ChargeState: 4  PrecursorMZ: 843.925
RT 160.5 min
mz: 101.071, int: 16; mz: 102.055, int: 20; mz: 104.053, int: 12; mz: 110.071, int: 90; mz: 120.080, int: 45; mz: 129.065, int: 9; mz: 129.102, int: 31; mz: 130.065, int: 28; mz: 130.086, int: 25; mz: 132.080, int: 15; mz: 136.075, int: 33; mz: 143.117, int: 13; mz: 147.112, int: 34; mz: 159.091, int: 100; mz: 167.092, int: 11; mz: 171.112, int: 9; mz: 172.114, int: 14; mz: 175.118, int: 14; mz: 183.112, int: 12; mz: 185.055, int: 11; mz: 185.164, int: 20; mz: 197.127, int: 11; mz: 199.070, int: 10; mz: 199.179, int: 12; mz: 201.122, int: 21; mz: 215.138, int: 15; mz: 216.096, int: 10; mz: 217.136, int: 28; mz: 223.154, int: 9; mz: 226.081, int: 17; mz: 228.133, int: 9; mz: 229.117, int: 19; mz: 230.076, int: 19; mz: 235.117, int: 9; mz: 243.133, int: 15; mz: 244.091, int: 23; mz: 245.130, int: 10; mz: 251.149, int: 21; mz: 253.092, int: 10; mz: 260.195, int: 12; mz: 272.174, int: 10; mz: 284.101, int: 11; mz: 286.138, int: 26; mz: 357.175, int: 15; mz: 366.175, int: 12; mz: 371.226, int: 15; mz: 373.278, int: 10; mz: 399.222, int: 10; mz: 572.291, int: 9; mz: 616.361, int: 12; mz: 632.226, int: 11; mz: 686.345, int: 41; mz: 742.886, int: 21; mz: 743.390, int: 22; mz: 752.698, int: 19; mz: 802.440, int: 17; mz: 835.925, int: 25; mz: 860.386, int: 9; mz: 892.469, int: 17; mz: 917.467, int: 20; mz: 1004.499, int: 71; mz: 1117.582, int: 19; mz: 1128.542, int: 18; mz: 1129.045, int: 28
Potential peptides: {"LDGLIHLDHLEDIWLNDNEISDWNELIK": 0.99}
Monoisotopic mass: 3371.6674 Da | Cleavages seen: 15 of 27 | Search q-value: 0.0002 | Observed mass: 3371.671 Da | Stretches of unproven order: L1-D2, I5-D12, N16-E19, N24-E25
Peak annotations:
mz: 101.071, int: 16 "unknown"; mz: 102.055, int: 20 "E immonium"; mz: 104.053, int: 12 "unknown"; mz: 110.071, int: 90 "H immonium"; mz: 120.080, int: 45 "unknown"; mz: 129.065, int: 9 "unknown"; mz: 129.102, int: 31 "y1-H2O+"; mz: 130.065, int: 28 "unknown"; mz: 130.086, int: 25 "y1-NH3+"; mz: 132.080, int: 15 "unknown"; mz: 136.075, int: 33 "unknown"; mz: 143.117, int: 13 "internal GL-CO"; mz: 147.112, int: 34 "y1+"; mz: 159.091, int: 100 "W immonium"; mz: 167.092, int: 11 "unknown"; mz: 171.112, int: 9 "internal GL"; mz: 172.114, int: 14 "unknown"; mz: 175.118, int: 14 "unknown"; mz: 183.112, int: 12 "unknown"; mz: 185.055, int: 11 "unknown"; mz: 185.164, int: 20 "unknown"; mz: 197.127, int: 11 "unknown"; mz: 199.070, int: 10 "unknown"; mz: 199.179, int: 12 "unknown"; mz: 201.122, int: 21 "a2+"; mz: 215.138, int: 15 "internal LE-CO"; mz: 216.096, int: 10 "internal NE-CO"; mz: 217.136, int: 28 "unknown"; mz: 223.154, int: 9 "internal IH-CO"; mz: 226.081, int: 17 "internal NE-H2O"; mz: 228.133, int: 9 "internal LN"; mz: 229.117, int: 19 "b2+"; mz: 230.076, int: 19 "internal ND"; mz: 235.117, int: 9 "unknown"; mz: 243.133, int: 15 "internal LE"; mz: 244.091, int: 23 "internal NE"; mz: 245.130, int: 10 "unknown"; mz: 251.149, int: 21 "internal IH"; mz: 253.092, int: 10 "internal DH"; mz: 260.195, int: 12 "y2+"; mz: 272.174, int: 10 "unknown"; mz: 284.101, int: 11 "unknown"; mz: 286.138, int: 26 "b3+"; mz: 357.175, int: 15 "internal NEI"; mz: 366.175, int: 12 "internal HLD"; mz: 371.226, int: 15 "a4+"; mz: 373.278, int: 10 "y3+"; mz: 399.222, int: 10 "b4+"; mz: 572.291, int: 9 "unknown"; mz: 616.361, int: 12 "y5+"; mz: 632.226, int: 11 "unknown"; mz: 686.345, int: 41 "b12++"; mz: 742.886, int: 21 "b13++"; mz: 743.390, int: 22 "b13++ isotope"; mz: 752.698, int: 19 "b19+++"; mz: 802.440, int: 17 "y6+"; mz: 835.925, int: 25 "b14++"; mz: 860.386, int: 9 "unknown"; mz: 892.469, int: 17 "b15++"; mz: 917.467, int: 20 "y7+"; mz: 1004.499, int: 71 "y8+"; mz: 1117.582, int: 19 "y9+"; mz: 1128.542, int: 18 "b19++"; mz: 1129.045, int: 28 "b19++ isotope"

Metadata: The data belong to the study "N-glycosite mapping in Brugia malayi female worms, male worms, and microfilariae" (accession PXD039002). The sample was taken from Brugia malayi. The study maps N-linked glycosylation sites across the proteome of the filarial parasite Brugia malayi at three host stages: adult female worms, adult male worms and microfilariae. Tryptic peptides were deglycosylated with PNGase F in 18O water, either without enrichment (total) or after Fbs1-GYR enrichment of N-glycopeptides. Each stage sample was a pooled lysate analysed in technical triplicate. Experimental condition: material: microfilariae; time: microfilariae; treatment: PNGase F deglycosylation in 18O water; extract: total tryptic peptides (no enrichment). Proteins were proteolysed with trypsin. The instrument in this experiment was Q Exactive; ions were fragmented by HCD.